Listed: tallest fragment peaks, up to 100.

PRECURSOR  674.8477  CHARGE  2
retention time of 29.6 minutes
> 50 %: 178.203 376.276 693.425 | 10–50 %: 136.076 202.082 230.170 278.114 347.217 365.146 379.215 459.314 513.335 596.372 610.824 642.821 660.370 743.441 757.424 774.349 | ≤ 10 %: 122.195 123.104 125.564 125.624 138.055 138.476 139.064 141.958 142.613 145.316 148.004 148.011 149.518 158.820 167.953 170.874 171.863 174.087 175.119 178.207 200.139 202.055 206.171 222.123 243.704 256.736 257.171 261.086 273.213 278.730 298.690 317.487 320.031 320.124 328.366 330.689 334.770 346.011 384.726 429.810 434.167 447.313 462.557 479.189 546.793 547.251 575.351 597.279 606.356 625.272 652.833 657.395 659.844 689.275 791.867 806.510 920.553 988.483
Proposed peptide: SNYNLPM(+15.99)HK(+229.16) (confidence 99%)
Modifications: oxidation on M7 and a TMT 6/10/11-plex tag on K9
Mass error: +0.0 ppm
Explained intensity: 49%
Backbone bonds with an ion: 7 of 8
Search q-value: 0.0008
From protein: Large ribosomal subunit protein uL4 (Rpl4, Q9D8E6)
Taxon: Mus musculus
Neutral mass: 1347.681 Da
Order taken from the database: S1-N2
Peak labels:
136.08 imm(Y)
174.09 a2
202.08 b2
230.17 whole tag
347.22 y4-CH4SO 2+
365.15 b3
376.28 y1
379.22 y4 2+
479.19 b4
513.34 y2
596.37 y3-CH4SO
660.37 y3
693.43 y4-CH4SO
757.42 y4
806.51 y5-CH4SO
920.55 y6-CH4SO

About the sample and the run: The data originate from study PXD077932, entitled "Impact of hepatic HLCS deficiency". Biological source: Mus musculus. Recorded for this sample: run type: fraction series; material: liver; genotype: Hlcs floxed; time: 24 h fasted; tmt mix: eGFP-injected control and iCre-injected Hlcs liver knockout; fraction: 21. Proteins were subjected to digestion with trypsin. How were the spectra acquired? On Orbitrap Fusion Lumos, using HCD.